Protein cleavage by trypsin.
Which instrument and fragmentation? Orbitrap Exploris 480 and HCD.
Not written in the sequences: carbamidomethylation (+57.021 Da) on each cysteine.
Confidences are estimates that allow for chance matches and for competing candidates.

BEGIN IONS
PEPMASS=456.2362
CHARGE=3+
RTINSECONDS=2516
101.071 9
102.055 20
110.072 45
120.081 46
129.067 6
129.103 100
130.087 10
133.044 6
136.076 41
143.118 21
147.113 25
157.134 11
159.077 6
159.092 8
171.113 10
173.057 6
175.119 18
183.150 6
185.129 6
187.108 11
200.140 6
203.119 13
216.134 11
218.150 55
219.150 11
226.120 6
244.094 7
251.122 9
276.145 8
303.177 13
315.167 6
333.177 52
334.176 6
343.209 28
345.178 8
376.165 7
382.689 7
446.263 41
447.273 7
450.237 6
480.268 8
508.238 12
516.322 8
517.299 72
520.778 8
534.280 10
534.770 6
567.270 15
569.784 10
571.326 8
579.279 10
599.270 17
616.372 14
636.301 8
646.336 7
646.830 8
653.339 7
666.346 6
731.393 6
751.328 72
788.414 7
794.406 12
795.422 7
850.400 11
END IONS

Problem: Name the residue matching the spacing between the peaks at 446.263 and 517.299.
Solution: The difference is 71.036, which corresponds to alanine (A), residue mass 71.037.

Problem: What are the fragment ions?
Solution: 101.07: int(AG-CO); 102.06: immonium E; 129.07: int(AG); 129.10: y1-H2O; 130.09: y1-NH3; 136.08: immonium Y; 143.12: int(VA-CO); 147.11: y1; 157.13: int(AL-CO); 171.11: int(VA); 173.06: int(GD); 185.13: int(AL); 200.14: y2-H2O; 216.13: b2; 218.15: y2; 244.09: int(AGD); 315.17: y3-H2O; 333.18: y3; 345.18: b3; 376.17: b7^2; 446.26: y4; 450.24: parent-H2O^3; 508.24: b4; 517.30: y5; 579.28: b5; 616.37: y6; 636.30: b6; 731.39: y7; 751.33: b7; 788.41: y8; 850.40: b8

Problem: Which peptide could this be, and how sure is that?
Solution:
#1 SKEYAGDVALN(deam)AK, very high

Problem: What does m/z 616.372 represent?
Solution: m/z 616.372 is labelled y6, which refers to the last 6 residues (VALNAK), charge 1+.